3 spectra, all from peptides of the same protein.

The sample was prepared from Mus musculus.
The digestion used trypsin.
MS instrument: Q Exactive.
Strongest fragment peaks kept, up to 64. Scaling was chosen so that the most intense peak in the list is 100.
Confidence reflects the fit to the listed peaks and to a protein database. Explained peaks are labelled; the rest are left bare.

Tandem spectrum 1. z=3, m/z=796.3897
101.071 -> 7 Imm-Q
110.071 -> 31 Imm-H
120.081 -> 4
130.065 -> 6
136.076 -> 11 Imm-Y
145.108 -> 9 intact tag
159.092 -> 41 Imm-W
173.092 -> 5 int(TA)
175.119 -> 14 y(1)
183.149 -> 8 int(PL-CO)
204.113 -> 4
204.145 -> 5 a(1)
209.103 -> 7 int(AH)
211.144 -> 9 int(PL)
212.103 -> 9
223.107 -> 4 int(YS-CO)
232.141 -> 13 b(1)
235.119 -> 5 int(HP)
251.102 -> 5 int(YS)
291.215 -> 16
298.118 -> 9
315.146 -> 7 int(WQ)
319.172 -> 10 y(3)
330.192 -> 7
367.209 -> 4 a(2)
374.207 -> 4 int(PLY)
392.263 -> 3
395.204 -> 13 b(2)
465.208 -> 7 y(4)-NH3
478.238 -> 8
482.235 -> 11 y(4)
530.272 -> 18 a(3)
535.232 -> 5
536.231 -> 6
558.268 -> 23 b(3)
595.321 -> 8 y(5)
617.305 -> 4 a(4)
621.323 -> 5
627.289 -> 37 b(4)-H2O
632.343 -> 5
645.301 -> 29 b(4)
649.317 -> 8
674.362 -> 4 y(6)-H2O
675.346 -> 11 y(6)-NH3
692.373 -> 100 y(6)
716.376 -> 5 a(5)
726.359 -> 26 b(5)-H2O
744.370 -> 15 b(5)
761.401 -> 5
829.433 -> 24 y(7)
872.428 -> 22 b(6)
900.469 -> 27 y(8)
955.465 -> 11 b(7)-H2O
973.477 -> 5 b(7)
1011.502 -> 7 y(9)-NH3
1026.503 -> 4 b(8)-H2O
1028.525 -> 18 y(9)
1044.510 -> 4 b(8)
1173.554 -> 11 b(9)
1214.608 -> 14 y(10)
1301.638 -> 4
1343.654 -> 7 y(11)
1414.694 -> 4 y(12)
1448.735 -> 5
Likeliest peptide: (+144.10)-SYYSVQTAEWQAHPLYGSR 99%

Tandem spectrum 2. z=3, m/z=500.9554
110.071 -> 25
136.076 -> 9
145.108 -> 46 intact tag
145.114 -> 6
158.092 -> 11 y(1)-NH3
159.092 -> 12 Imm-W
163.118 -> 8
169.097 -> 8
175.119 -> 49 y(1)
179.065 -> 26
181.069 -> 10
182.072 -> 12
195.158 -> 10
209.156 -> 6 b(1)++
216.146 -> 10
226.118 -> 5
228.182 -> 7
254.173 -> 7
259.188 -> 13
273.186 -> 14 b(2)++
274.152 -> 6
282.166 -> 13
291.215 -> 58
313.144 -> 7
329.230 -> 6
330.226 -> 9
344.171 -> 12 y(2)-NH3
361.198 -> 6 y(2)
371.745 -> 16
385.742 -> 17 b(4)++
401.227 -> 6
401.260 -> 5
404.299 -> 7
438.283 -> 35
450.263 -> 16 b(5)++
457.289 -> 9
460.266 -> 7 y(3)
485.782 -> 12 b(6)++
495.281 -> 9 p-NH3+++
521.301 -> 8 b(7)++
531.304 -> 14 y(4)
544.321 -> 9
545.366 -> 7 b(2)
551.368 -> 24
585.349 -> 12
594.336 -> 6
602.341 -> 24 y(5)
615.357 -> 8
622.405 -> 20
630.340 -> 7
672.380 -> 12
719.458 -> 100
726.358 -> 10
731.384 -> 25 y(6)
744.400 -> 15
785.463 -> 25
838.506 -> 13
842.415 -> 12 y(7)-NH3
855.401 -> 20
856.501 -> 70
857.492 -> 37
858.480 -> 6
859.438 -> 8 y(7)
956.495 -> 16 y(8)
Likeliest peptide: (+144.10)-K(+144.10)QPQEAAVWR 99%

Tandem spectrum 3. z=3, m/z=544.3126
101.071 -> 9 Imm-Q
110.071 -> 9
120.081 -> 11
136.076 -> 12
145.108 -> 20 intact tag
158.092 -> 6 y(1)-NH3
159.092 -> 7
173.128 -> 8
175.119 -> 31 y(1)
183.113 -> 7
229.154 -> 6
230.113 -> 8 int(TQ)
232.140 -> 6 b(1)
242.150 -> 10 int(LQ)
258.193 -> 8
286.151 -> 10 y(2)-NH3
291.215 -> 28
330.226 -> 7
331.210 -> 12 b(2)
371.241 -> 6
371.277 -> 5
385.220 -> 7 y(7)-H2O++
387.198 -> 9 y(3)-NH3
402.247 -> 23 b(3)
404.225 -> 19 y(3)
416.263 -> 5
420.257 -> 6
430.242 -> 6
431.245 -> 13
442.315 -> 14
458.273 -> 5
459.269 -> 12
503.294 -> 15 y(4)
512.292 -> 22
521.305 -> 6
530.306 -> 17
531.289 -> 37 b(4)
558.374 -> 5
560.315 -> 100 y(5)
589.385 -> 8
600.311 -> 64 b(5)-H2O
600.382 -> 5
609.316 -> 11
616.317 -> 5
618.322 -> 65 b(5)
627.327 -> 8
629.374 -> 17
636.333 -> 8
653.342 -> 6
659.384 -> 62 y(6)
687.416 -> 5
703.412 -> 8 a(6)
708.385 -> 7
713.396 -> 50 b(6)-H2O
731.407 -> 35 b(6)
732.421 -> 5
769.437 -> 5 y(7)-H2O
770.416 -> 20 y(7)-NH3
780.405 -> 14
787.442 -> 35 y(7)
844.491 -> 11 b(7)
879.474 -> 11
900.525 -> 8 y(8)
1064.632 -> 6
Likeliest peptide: (+144.10)-SVAESLLQVGVTQR 99%

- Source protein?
  Prenylcysteine oxidase 1-like (Pcyox1l, Q8C7K6).

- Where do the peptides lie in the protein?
  SVAESLLQVGVTQR (190-203), KQPQEAAVWR (387-396), SYYSVQTAEWQAHPLYGSR (414-432).

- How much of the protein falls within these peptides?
  43 of the 495 residues, or 9%.